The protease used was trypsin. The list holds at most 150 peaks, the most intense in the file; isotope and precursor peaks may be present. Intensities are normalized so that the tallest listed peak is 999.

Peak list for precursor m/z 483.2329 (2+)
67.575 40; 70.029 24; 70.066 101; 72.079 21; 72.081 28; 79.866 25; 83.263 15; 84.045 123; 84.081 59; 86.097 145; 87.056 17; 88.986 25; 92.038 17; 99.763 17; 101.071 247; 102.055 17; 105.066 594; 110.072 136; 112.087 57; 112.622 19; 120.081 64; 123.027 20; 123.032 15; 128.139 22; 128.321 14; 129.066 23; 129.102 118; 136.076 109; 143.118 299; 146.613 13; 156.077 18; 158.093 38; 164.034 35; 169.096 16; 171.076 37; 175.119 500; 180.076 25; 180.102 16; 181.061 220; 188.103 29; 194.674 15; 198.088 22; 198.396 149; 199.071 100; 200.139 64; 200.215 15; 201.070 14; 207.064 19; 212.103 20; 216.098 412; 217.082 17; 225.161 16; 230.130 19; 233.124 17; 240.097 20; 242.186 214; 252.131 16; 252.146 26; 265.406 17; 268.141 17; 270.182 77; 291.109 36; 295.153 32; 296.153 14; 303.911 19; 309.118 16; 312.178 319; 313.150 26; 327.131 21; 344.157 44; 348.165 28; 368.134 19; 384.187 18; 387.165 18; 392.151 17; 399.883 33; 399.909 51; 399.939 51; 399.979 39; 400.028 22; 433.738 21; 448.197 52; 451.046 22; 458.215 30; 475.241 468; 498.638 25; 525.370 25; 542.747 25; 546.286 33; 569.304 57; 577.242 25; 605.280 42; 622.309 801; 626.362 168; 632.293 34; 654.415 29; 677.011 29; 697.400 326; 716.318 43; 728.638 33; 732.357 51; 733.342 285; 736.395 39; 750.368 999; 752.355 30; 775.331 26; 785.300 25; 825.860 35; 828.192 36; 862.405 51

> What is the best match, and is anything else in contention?
SQQFYHR - almost certain

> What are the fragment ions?
175.119	y1
312.178	y2
475.241	y3
622.309	y4
750.368	y5
216.098	b2
344.157	b3
158.093	y1-NH3
295.153	y2-NH3
458.215	y3-NH3
605.280	y4-NH3
733.342	y5-NH3
198.088	b2-H2O
199.071	b2-NH3
327.131	b3-NH3
188.103	a2
448.197	int. FYH
84.045	Q-NH3 immonium
101.071	Q immonium
110.072	H immonium
112.087	R-NH3 immonium
120.081	F immonium
136.076	Y immonium
296.153	y2-NH3 13C

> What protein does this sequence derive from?
Alpha-1,4 glucan phosphorylase (A0A3Q0KNL7), residues 68 to 74.

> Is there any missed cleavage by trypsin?
Count: 0.

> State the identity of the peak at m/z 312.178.
The ion at m/z 312.178 is y2, corresponding to the last 2 residues (HR), charge 1+.

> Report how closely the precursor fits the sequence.
Theoretical m/z 483.2330; mass error -0.3 ppm.